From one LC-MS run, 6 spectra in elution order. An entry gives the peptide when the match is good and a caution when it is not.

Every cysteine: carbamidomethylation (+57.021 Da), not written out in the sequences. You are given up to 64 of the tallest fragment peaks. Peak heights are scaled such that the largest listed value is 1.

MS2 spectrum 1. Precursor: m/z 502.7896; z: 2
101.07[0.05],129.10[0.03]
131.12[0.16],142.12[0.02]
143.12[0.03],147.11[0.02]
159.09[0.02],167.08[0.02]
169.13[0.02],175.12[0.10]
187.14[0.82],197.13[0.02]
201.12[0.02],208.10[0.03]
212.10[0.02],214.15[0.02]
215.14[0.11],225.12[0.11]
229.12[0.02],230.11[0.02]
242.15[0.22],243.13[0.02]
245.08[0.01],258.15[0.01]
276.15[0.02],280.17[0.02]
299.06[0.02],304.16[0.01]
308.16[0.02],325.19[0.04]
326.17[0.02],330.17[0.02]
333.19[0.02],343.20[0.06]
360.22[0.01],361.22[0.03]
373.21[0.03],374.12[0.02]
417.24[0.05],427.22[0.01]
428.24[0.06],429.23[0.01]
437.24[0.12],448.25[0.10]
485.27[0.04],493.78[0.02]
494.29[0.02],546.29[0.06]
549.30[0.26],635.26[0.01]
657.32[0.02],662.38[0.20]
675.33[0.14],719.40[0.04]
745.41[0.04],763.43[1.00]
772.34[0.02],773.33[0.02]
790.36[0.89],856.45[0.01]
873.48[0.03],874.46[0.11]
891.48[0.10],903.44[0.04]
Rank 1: IQTLTSSVR
Confidence in the match: 99%
Interpreted peaks:
- y1, 175.12
- y3, 361.22
- y4, 448.25
- y5, 549.30
- y6, 662.38
- y7, 763.43
- y8, 891.48
- b2, 242.15
- b3, 343.20
- y7-H2O, 745.41
- y7-H2O^2+, 373.21
- y8-H2O, 873.48
- y8-NH3, 874.46
- y8-H2O^2+, 437.24
- b2-NH3, 225.12
- b3-H2O, 325.19
- b3-NH3, 326.17
- a2, 214.15
- precursor-H2O^2+, 493.78
- int QT-H2O, 212.10
- int QT, 230.11
- Imm-Q, 101.07
- precursor-H2O^2+ isotope, 494.29
Probable second peptide in the scan: TIDEELER/2 at m/z 502.75, with b2 215.14, y2 304.16, b3 330.17, y3 417.24, y4 546.29, y5 675.33, y6 790.36, y7 903.44

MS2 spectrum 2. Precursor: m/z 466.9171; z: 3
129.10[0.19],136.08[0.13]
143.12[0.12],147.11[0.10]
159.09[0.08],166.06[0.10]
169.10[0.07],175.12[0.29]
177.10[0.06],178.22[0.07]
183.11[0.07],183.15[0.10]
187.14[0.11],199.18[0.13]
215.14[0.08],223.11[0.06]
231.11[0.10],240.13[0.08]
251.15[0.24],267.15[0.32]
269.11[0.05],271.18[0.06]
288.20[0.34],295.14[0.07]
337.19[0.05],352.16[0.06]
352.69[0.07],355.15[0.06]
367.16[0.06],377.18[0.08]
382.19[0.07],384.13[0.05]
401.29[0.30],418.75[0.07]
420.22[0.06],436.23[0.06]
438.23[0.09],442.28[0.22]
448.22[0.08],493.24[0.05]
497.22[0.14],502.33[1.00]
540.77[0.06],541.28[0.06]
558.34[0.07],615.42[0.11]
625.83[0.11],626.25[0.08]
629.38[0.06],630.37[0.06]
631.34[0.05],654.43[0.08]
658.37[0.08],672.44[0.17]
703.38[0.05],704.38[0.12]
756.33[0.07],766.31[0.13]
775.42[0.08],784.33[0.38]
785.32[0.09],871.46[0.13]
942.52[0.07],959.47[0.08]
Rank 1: IHMDETGLTILR
Confidence in the match: 99%
Interpreted peaks:
- y1, 175.12
- y2, 288.20
- y3, 401.29
- y4, 502.33
- y5, 615.42
- y6, 672.44
- b2, 251.15
- b3, 382.19
- b4, 497.22
- b7, 784.33
- y2-NH3, 271.18
- y6-H2O, 654.43
- b6-H2O^2+, 355.15
- b7-H2O, 766.31
- a7, 756.33
- int LT-CO, 187.14
- int LT, 215.14
- int HM, 269.11
- int HMD, 384.13

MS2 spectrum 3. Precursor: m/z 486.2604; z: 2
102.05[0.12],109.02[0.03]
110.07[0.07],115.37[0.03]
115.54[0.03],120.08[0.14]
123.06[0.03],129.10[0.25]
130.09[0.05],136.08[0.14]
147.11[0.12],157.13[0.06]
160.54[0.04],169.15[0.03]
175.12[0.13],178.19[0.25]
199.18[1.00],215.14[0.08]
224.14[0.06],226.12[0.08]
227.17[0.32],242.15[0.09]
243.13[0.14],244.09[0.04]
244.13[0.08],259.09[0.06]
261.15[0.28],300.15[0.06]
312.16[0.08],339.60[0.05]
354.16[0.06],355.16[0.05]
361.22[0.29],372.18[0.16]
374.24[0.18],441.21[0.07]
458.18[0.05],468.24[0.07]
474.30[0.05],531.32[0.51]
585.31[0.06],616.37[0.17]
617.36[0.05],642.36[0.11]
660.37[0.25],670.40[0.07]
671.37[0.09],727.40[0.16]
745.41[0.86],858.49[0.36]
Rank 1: [-17.0265]-QSLEGLSVR
Confidence in the match: 99%
Interpreted peaks:
- y1, 175.12
- y3, 361.22
- y4, 474.30
- y5, 531.32
- y6, 660.37
- b3, 312.16
- b4, 441.21
- y6-H2O, 642.36
- Imm-E, 102.05

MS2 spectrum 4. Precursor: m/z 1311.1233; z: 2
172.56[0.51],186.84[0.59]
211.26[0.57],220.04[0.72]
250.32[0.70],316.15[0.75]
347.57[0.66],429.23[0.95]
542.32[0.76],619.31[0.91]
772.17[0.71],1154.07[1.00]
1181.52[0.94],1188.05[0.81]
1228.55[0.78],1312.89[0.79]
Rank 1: LSDLLEVDKDEALTESDEHFSTK
Confidence in the match: 60%
Lower-ranked matches: something unlisted (prob. 40%)
Interpreted peaks:
- y5, 619.31
- b3, 316.15
- b4, 429.23
- b5, 542.32

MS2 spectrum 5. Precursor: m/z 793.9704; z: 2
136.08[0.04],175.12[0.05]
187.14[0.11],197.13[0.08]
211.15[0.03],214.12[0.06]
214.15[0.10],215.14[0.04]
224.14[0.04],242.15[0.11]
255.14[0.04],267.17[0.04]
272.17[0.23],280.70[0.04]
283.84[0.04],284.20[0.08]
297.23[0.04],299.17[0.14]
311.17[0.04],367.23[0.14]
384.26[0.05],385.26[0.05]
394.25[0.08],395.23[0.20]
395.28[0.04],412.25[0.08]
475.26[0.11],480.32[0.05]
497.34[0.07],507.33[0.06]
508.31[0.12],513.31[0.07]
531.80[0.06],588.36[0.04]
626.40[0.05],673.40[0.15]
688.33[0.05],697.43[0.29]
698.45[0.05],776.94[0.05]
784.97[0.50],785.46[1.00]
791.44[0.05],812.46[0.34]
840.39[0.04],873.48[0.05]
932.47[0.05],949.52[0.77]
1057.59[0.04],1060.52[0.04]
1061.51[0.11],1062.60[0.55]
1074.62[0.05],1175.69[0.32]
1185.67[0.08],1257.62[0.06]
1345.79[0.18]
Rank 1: QLGLLLHDAIQIPR
Confidence in the match: 99%
Interpreted peaks:
- y1, 175.12
- y2, 272.17
- y3, 385.26
- y4, 513.31
- y5, 626.40
- y6, 697.43
- y7, 812.46
- y8, 949.52
- y8^2+, 475.26
- y9, 1062.60
- y9^2+, 531.80
- y10, 1175.69
- y12, 1345.79
- y12^2+, 673.40
- b2, 242.15
- b3, 299.17
- b4, 412.25
- b10, 1074.62
- y2-NH3, 255.14
- b2-H2O, 224.14
- b4-H2O, 394.25
- b4-NH3, 395.23
- b5-H2O, 507.33
- b5-NH3, 508.31
- b8-NH3, 873.48
- b10-NH3, 1057.59
- b11-NH3, 1185.67
- a2, 214.15
- a4, 384.26
- precursor-H2O^2+, 784.97
- precursor-NH3^2+, 785.46
- int IP, 211.15
- int LGL, 284.20

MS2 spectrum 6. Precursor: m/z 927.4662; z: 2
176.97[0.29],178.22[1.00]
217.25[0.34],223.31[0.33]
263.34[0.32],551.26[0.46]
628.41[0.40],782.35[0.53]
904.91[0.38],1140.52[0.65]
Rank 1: ALTPAFLVCVGSSPFCK
Confidence in the match: 60%
Lower-ranked matches: something unlisted (prob. 40%)
Interpreted peaks:
- y4, 551.26
- y7, 782.35
- y10, 1140.52

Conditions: The sample analysed here came from Homo sapiens. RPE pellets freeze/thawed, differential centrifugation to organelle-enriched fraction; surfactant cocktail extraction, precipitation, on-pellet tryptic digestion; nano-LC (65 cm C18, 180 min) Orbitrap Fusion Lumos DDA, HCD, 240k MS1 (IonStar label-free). Recorded for this sample: material: retinal pigment epithelium, organelle-enriched fraction; clinical group: no AMD (Minnesota Grading System stage 1). The enzyme used for digestion was trypsin. Instrument of acquisition: Orbitrap Fusion Lumos.